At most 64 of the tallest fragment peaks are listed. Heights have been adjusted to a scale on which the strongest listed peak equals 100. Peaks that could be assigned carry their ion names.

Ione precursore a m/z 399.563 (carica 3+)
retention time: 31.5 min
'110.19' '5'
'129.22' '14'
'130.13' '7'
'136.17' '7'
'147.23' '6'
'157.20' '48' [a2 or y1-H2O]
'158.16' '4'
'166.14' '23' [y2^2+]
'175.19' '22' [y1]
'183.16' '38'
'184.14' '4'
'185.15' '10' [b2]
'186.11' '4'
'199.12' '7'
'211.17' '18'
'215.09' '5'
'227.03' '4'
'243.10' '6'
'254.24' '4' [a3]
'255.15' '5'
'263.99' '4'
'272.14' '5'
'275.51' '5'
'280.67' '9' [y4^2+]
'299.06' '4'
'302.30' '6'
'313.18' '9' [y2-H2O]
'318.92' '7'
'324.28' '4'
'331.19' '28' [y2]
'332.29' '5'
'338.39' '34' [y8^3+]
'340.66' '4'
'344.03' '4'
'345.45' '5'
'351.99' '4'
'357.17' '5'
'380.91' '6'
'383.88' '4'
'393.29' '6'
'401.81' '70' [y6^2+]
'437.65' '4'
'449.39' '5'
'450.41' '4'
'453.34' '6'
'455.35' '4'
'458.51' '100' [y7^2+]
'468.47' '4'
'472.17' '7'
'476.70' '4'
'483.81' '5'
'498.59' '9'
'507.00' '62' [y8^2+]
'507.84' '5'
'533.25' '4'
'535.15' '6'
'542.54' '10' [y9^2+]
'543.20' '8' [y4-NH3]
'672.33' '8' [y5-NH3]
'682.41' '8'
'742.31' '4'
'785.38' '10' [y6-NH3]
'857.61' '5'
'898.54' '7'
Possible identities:
1) LAPLLENDRR, probability 99%
Intensity explained: 60% | Backbone bonds with an ion: 7 of 9 | Species: Methylorubrum extorquens

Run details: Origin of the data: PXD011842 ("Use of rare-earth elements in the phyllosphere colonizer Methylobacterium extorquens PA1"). The biological material was derived from Methylorubrum extorquens PA1. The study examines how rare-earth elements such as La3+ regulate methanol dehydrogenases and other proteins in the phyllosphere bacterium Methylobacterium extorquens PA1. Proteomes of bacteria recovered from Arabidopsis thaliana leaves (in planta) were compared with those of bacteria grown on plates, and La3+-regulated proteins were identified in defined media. The proteins underwent trypsin digestion. Mass spectrometer: Orbitrap Fusion. Fragmentation method: HCD. Fragment masses are of low resolution, good to about 0.5 m/z.